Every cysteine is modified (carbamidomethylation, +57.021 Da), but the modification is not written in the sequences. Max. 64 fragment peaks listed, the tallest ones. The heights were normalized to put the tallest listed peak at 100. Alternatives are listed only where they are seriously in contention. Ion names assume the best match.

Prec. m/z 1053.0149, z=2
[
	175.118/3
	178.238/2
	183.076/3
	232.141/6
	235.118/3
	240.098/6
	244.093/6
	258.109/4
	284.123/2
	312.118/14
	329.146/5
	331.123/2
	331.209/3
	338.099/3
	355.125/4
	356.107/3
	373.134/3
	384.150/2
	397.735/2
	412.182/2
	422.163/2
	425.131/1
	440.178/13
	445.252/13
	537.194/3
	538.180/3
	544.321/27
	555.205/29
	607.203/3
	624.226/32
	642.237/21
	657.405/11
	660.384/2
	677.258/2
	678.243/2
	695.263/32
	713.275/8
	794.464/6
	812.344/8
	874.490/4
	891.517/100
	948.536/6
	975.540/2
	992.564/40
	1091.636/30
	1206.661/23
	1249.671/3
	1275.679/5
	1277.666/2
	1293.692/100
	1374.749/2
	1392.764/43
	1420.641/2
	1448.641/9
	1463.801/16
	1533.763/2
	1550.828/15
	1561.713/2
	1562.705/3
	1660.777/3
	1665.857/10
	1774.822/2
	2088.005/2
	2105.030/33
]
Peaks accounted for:
175.118	y1+
183.076	b2+
232.141	y2+
235.118	int. PH
240.098	int. EQ-H2O
244.093	int. QD
258.109	int. EQ
284.123	a3+
312.118	b3+
329.146	int. AEQ
331.123	int. QDS
331.209	y3+
355.125	int. EQD-H2O
373.134	int. EQD
412.182	a4+
422.163	b4-H2O+
440.178	b4+
445.252	y4+
537.194	b5-H2O+
538.180	b5-NH3+
544.321	y5+
555.205	b5+
624.226	b6-H2O+
642.237	b6+
657.405	y6+
660.384	int. PHIVNV
695.263	b7-H2O+
713.275	b7+
794.464	y7+
812.344	b8+
874.490	y8-NH3+
891.517	y8+
975.540	y9-NH3+
992.564	y9+
1091.636	y10+
1206.661	y11+
1275.679	y12-H2O+
1293.692	y12+
1374.749	y13-H2O+
1392.764	y13+
1420.641	a14+
1448.641	b14+
1463.801	y14+
1550.828	y15+
1561.713	b15+
1562.705	b15+ M+1
1660.777	b16+
1665.857	y16+
1774.822	b17+
2105.030	precursor+
Proposed peptides:
* [-17.0265]-QAEQDSAVSDVTPHIVNVGR: 99%
Mods: cyclisation to pyroglutamate on the N-terminus | Formula: C88H141N27O33 | Precursor error: -1.5 ppm | Bond coverage: 18 of 19 | Protein: F-actin-capping protein subunit beta (LOC113499105, A0A7E5W3Q6) | Neutral mass: 2104.015 Da | Order not fixed by the main ion series: Q1-A2

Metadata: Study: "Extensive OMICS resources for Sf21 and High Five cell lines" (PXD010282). Organisms in this study: Spodoptera frugiperda and Trichoplusia ni. Sample details: strain: High Five; material: cells; extract: tryptic peptides, high pH reversed-phase prefractionated; method: MaxQuant Andromeda peak list, HCD FTMS. Proteins were cut into peptides with trypsin. Peaks come from MaxQuant's processed lists, in which most multiply charged fragments are given as 1+.